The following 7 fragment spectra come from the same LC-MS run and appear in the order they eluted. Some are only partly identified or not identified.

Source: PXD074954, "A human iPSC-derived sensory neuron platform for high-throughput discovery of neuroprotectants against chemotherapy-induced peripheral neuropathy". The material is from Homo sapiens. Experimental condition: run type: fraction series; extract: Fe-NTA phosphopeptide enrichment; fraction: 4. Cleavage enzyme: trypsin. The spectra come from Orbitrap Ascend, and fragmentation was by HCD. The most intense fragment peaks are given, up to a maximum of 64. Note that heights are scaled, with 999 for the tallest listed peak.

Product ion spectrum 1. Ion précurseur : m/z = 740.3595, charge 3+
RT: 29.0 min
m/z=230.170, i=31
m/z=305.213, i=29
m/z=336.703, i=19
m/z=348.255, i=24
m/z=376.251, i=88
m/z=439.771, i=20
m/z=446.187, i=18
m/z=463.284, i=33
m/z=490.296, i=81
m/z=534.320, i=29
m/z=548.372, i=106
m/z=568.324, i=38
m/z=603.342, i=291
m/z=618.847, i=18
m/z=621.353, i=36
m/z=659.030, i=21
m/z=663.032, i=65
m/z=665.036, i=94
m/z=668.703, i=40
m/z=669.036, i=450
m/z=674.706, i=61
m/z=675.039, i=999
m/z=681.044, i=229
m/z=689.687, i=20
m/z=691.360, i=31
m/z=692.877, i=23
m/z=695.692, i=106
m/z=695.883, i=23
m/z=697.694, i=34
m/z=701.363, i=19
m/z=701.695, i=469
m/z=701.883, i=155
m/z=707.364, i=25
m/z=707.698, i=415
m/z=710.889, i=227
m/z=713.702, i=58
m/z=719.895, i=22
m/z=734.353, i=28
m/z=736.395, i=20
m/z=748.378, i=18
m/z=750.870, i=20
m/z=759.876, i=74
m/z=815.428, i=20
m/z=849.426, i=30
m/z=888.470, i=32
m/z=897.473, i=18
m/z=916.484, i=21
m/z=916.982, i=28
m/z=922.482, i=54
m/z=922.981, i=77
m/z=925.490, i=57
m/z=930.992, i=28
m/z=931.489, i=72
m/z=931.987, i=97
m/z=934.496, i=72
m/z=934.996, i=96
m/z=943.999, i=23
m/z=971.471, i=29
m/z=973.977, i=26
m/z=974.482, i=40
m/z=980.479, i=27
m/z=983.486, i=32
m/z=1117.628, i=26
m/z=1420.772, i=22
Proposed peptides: {"[TMTpro]-ASAS[Phospho]PSTSS[Phospho]TSSRPK[TMTpro]": 0.55, "[TMTpro]-ASAS[Phospho]PSTS[Phospho]STSSRPK[TMTpro]": 0.35}
Protein: Phosphatase and actin regulator 2 (PHACTR2, O75167)
Observed mass: 2218.057 Da
Peak identities, assuming the first: 305.213: whole tag | 348.255: a1 | 376.251: b1 | 439.771: y5²⁺ | 463.284: b2 | 490.296: y6²⁺ | 534.320: b3 | 548.372: y2 | 568.324: y8-H3PO4²⁺ | 603.342: b4-H3PO4 | 618.847: y9-H3PO4²⁺ | 707.698: p-H3PO4³⁺ | 710.889: y11-H3PO4²⁺ | 734.353: p-H2O³⁺ | 750.870: y11-H2O²⁺ | 759.876: y11²⁺ | 888.470: b7-H3PO4 | 1420.772: y11-H3PO4

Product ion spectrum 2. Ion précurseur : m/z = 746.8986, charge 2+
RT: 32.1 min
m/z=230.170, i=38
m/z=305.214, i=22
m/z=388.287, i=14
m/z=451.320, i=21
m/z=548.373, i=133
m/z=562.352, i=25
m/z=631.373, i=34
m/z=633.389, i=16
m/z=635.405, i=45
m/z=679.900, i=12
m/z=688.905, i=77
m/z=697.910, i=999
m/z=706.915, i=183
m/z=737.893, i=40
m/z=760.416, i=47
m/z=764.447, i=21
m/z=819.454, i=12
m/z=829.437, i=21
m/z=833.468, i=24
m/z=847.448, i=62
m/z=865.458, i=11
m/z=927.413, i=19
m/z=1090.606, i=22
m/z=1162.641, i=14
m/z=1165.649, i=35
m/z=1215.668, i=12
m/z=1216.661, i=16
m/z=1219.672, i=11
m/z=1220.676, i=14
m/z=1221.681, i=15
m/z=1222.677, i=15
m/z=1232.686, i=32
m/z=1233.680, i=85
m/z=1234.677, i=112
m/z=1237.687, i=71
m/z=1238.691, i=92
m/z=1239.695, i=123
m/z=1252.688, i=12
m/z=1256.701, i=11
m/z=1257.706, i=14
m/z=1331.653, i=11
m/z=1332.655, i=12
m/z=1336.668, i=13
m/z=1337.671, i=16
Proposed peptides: {"[Acetyl]-SK[TMTpro]S[Phospho]ESPK[TMTpro]": 0.99}
Chemical formula: C49[13C]14H108N11[15N]4O23P
Observed mass: 1491.783 Da
Peak identities: 305.214: whole tag | 451.320: y1 | 548.373: y2 | 562.352: b2 | 631.373: b3-H3PO4 | 633.389: y6-H3PO4²⁺ | 635.405: y3 | 697.910: p-H3PO4²⁺ | 737.893: p-H2O²⁺ | 760.416: b4-H3PO4 | 764.447: y4 | 833.468: y5-H3PO4 | 847.448: b5-H3PO4 | 927.413: b5-H2O

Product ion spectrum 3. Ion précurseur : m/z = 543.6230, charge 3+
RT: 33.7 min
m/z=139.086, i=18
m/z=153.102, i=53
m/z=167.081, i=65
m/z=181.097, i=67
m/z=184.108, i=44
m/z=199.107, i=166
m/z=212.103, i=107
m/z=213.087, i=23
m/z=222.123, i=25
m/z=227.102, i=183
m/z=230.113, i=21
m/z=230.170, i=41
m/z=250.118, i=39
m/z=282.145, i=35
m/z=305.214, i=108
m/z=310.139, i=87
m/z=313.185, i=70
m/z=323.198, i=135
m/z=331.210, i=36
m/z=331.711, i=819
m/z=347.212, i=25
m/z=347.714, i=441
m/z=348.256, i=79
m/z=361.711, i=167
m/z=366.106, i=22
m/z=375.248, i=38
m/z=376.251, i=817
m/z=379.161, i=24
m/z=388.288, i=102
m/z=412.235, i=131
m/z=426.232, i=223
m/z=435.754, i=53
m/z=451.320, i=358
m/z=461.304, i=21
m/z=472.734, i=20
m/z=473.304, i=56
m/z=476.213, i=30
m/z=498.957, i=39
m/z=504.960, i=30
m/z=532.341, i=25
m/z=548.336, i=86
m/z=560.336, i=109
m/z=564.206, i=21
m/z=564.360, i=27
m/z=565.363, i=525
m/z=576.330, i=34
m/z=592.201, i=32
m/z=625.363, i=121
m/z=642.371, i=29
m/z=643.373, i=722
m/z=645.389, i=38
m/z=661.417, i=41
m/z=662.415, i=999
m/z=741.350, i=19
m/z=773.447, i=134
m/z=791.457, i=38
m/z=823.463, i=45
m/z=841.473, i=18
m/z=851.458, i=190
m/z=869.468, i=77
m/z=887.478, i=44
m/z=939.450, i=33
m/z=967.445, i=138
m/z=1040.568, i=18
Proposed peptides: {"[TMTpro]-APST[Phospho]PEPNK[TMTpro]": 0.98}
Chemical formula: C56[13C]14H116N13[15N]4O24P
Protein: Zinc finger protein 608 (ZNF608, Q9ULD9)
Observed mass: 1627.847 Da
Peak identities: 184.108: internal PN-CO | 199.107: internal PE-CO | 212.103: internal PN | 227.102: internal PE | 305.214: whole tag | 323.198: y3-NH3²⁺ | 331.711: y3²⁺ | 348.256: a1 | 366.106: internal PST[Phospho] | 376.251: b1 | 435.754: y5-H2O²⁺ | 451.320: y1 | 473.304: b2 | 532.341: a3 | 548.336: y2-NH3 | 560.336: b3 | 565.363: y2 | 592.201: internal PST[Phospho]PE | 643.373: b4-H3PO4 | 645.389: y3-NH3 | 662.415: y3 | 741.350: b4 | 773.447: y4-H2O | 791.457: y4 | 869.468: b6-H3PO4 | 939.450: a6 | 967.445: b6

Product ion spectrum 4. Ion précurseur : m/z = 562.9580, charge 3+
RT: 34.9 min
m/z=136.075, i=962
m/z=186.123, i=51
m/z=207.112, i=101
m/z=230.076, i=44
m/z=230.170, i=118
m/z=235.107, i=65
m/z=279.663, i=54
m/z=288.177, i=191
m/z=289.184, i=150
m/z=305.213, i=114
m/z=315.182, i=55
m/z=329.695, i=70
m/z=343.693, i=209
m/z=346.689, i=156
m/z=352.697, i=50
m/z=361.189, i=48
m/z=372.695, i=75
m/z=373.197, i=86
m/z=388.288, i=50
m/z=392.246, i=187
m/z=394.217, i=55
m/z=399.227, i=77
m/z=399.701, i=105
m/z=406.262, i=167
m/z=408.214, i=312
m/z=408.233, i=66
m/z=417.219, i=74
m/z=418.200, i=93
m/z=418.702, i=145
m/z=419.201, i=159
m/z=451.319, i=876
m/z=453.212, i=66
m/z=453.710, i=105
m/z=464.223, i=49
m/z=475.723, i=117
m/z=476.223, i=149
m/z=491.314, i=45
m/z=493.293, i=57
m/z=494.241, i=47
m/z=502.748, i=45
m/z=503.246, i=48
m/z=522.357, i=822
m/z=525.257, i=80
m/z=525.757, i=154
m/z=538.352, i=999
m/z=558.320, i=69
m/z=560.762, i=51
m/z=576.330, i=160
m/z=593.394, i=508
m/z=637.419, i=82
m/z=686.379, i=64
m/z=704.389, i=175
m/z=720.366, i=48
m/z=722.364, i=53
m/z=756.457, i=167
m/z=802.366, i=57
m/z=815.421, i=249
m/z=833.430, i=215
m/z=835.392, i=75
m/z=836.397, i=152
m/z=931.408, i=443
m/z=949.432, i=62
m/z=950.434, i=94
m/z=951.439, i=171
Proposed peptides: {"[TMTpro]-TST[Phospho]QEYAAK[TMTpro]": 0.90, "[TMTpro]-TS[Phospho]TQEYAAK[TMTpro]": 0.10}
Chemical formula: C58[13C]14H118N13[15N]4O26P
Protein: Calcium/calmodulin-dependent protein kinase type II subunit gamma (CAMK2G, Q13555)
Observed mass: 1685.852 Da
Peak identities, assuming the first: 136.075: imm. Y | 207.112: internal YA-CO | 235.107: internal YA | 305.213: whole tag | 406.262: b1 | 451.319: y1 | 493.293: b2 | 522.357: y2 | 576.330: b3-H3PO4 | 593.394: y3 | 704.389: b4-H3PO4 | 756.457: y4 | 802.366: b4 | 833.430: b5-H3PO4 | 931.408: b5

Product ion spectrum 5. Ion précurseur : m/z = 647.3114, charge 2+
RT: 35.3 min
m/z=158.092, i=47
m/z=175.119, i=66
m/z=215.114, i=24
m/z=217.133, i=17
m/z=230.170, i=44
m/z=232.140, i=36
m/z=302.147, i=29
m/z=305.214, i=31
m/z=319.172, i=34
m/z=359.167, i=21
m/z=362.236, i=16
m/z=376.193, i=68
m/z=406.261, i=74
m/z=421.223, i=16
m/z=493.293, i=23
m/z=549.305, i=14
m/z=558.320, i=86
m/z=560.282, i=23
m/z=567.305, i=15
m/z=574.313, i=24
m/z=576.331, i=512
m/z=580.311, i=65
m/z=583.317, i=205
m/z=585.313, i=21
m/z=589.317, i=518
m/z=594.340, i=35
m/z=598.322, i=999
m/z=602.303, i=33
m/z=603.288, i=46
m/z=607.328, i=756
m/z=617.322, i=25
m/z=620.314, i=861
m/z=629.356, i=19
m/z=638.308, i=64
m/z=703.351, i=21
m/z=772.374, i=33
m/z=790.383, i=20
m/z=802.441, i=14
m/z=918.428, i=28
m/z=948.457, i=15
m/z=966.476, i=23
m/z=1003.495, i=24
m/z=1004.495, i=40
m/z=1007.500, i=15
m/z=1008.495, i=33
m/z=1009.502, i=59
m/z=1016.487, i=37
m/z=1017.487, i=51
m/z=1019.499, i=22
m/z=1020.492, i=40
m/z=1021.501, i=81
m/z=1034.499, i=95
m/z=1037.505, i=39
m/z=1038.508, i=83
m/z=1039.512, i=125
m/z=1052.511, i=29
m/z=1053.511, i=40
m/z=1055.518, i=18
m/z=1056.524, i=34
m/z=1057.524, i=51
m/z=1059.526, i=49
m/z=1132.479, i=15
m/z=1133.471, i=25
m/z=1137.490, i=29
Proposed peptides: {"[TMTpro]-TST[Phospho]PFGSGR": 0.99}
Chemical formula: C46[13C]7H86N13[15N]2O20P
Protein: M-phase-specific PLK1-interacting protein (MPLKIP, Q8TAP9)
Observed mass: 1292.608 Da
Peak identities: 158.092: y1-NH3 | 175.119: y1 | 215.114: y2-NH3 | 232.140: y2 | 302.147: y3-NH3 | 305.214: whole tag | 319.172: y3 | 359.167: y4-NH3 | 376.193: y4 | 406.261: b1 | 493.293: b2 | 576.331: b3-H3PO4 | 598.322: p-H3PO4²⁺ | 602.303: y6-H2O | 603.288: y6-NH3 | 620.314: y6 | 638.308: p-H2O²⁺ | 703.351: y7-H3PO4 | 790.383: y8-H3PO4 | 918.428: b5

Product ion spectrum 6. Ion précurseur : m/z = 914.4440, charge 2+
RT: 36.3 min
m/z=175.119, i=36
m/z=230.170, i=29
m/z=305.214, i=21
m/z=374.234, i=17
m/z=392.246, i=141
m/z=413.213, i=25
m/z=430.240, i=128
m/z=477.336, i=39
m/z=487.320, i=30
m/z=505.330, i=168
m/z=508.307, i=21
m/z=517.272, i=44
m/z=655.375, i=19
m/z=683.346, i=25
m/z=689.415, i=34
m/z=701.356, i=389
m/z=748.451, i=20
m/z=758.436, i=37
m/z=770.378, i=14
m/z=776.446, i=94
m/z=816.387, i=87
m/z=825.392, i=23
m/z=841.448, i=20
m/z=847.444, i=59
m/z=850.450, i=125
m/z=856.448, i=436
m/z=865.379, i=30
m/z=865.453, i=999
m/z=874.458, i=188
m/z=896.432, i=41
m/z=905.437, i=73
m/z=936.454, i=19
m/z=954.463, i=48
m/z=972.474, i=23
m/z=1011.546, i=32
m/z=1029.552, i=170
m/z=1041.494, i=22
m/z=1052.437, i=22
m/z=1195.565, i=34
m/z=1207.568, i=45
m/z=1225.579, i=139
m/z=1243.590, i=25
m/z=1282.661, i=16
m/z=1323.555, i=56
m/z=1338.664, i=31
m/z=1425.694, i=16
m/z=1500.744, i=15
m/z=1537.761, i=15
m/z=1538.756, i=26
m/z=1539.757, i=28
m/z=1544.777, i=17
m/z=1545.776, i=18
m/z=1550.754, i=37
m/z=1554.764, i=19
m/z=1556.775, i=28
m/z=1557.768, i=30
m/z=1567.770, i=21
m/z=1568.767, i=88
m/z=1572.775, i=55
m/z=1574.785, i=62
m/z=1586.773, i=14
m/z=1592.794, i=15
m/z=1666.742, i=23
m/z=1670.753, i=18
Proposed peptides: {"[TMTpro]-SLPSSPSS[Phospho]PSSPASR": 0.95}
Chemical formula: C67[13C]7H124N19[15N]2O30P
Protein: Synphilin-1 (SNCAIP, Q9Y6H5)
Observed mass: 1826.873 Da
Peak identities: 175.119: y1 | 305.214: whole tag | 392.246: b1 | 413.213: y4-NH3 | 430.240: y4 | 477.336: a2 | 487.320: b2-H2O | 505.330: b2 | 517.272: y5 | 683.346: y7-H2O | 689.415: b4 | 701.356: y7 | 748.451: a5 | 758.436: b5-H2O | 770.378: y8-H3PO4 | 776.446: b5 | 865.453: p-H3PO4²⁺ | 905.437: p-H2O²⁺ | 954.463: y10-H3PO4 | 1029.552: b8-H3PO4 | 1041.494: y11-H3PO4 | 1052.437: y10 | 1225.579: y13-H3PO4 | 1323.555: y13 | 1338.664: y14-H3PO4

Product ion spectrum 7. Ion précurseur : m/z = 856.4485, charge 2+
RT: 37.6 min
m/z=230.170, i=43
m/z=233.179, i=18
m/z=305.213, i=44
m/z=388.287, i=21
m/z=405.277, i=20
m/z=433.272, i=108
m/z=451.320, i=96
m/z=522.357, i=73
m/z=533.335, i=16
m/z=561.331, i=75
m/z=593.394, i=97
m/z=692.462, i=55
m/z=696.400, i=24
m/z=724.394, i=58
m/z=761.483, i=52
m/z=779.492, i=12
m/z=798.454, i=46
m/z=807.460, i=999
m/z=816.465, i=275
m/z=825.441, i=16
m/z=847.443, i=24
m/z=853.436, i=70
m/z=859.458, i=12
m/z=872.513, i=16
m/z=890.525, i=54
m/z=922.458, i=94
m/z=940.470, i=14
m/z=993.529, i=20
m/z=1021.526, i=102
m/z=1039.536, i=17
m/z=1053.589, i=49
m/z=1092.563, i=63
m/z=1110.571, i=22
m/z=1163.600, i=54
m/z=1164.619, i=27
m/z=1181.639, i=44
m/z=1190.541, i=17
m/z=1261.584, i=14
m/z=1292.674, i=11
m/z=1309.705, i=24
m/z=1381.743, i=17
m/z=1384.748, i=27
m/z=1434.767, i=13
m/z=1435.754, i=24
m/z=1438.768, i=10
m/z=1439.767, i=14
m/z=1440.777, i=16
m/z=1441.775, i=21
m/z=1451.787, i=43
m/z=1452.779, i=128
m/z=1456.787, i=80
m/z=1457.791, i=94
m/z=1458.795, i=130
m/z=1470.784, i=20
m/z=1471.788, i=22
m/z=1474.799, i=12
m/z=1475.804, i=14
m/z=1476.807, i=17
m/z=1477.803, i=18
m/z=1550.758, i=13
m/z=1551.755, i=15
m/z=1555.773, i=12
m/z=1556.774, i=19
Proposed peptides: {"[TMTpro]-QQYES[Phospho]VAAK[TMTpro]": 0.99}
Chemical formula: C60[13C]14H121N14[15N]4O25P
Protein: Vimentin (VIM, P08670)
Observed mass: 1710.882 Da
Peak identities: 305.213: whole tag | 405.277: a1 | 433.272: b1 | 451.320: y1 | 522.357: y2 | 533.335: a2 | 561.331: b2 | 593.394: y3 | 692.462: y4 | 696.400: a3 | 724.394: b3 | 761.483: y5-H3PO4 | 807.460: p-H3PO4²⁺ | 825.441: a4 | 847.443: p-H2O²⁺ | 853.436: b4 | 859.458: y5 | 890.525: y6-H3PO4 | 922.458: b5-H3PO4 | 1021.526: b6-H3PO4 | 1053.589: y7-H3PO4 | 1092.563: b7-H3PO4 | 1163.600: b8-H3PO4 | 1181.639: y8-H3PO4 | 1190.541: b7 | 1261.584: b8